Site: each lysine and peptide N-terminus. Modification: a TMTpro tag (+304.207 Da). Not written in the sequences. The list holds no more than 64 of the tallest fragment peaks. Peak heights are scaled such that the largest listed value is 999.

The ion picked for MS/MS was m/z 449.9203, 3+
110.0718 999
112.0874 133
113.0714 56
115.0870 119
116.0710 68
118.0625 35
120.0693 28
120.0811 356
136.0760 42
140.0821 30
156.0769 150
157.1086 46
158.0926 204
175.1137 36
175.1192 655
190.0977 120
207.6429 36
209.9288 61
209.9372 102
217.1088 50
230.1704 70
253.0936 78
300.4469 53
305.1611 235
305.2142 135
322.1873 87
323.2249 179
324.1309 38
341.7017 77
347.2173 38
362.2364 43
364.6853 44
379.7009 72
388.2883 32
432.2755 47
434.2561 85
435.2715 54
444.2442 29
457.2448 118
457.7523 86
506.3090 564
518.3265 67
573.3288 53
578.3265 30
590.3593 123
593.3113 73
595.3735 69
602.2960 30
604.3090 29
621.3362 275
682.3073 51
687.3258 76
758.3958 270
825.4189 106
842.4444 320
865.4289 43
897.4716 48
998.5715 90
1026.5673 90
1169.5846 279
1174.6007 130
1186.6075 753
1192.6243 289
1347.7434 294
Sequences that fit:
1. ERHDAIFR (99%)
Elemental formula: C53[13C]7H95N17[15N]2O16
Monoisotopic mass: 1346.7380 Da
Mass error: +0.8 ppm
Bonds covered: 7 of 7
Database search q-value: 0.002
Taxon: Homo sapiens
Precursor neutral mass: 1346.739 Da
Residues the ladder does not order: none
Peak assignments:
ion	m/z
imm H	110.0718
imm R-NH3	112.0874
imm F	120.0811
y1-H2O	157.1086
y1-NH3	158.0926
y1	175.1192
internal HD	253.0936
y2-NH3	305.1611
whole tag	305.2142
y2	322.1873
internal HDA	324.1309
y6++	379.7009
b1	434.2561
y3	435.2715
precursor-NH3+++	444.2442
b5++	457.2448
y7++	457.7523
y4	506.3090
b2-NH3	573.3288
b2	590.3593
y5-NH3	604.3090
y5	621.3362
y6	758.3958
b4-NH3	825.4189
b4	842.4444
y7-NH3	897.4716
a6	998.5715
b6	1026.5673
precursor	1347.7434

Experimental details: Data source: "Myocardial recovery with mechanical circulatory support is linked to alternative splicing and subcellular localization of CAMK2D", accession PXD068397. The sample was taken from Homo sapiens. Digestion enzyme: trypsin. These spectra were measured on Q Exactive HF-X. Charge deconvolution was applied to those fragments whose charge was readable.